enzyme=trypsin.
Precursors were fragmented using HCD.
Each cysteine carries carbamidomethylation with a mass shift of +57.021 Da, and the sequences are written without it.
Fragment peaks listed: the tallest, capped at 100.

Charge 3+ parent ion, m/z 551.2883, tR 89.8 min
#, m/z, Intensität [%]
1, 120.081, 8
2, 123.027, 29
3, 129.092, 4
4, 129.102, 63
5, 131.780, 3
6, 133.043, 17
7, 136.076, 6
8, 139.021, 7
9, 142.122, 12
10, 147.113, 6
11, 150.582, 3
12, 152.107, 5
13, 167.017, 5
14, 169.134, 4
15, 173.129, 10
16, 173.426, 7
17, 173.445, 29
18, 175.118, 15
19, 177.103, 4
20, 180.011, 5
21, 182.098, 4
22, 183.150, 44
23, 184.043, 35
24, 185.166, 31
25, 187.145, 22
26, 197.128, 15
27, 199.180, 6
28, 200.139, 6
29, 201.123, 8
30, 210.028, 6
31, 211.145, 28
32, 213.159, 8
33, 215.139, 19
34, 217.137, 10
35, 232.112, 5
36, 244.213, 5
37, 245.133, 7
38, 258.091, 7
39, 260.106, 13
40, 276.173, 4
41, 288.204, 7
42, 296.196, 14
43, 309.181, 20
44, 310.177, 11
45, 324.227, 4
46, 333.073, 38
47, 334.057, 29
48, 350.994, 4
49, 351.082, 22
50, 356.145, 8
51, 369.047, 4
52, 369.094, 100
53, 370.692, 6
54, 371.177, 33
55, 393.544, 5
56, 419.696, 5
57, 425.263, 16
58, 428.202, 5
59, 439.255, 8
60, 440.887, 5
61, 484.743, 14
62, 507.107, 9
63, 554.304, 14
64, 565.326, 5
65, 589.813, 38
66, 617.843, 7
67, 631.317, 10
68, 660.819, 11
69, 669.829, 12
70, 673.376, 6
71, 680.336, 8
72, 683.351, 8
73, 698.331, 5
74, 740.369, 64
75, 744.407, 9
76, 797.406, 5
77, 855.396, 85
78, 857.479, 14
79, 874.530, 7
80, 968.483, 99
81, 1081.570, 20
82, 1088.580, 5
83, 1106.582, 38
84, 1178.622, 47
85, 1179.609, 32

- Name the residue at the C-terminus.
  Arginine (R).

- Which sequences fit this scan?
  LTVCPIIDGEEHLR (confidence 99%)

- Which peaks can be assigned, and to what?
  immonium C(cam) 133.04; y1 175.12; a2 187.15; b2-H2O 197.13; b2 215.14; y2 288.20; b3-H2O 296.20; int(PII) 324.23; y6^2 370.69; int(CPI) 371.18; y3 425.26; y7^2 428.20; int(PIID) 439.26; y8^2 484.74; y4 554.30; y10^2 589.81; y11-H2O^2 660.82; y11^2 669.83; y5 683.35; y6 740.37; y7 855.40; y8 968.48; y9 1081.57; y10 1178.62

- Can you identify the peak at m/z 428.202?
  m/z 428.202: y7^2, the last 7 residues (DGEEHLR), charge 2+.

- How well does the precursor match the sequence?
  theoretical_mz=551.2873; error=+1.9 ppm.

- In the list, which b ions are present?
  b2.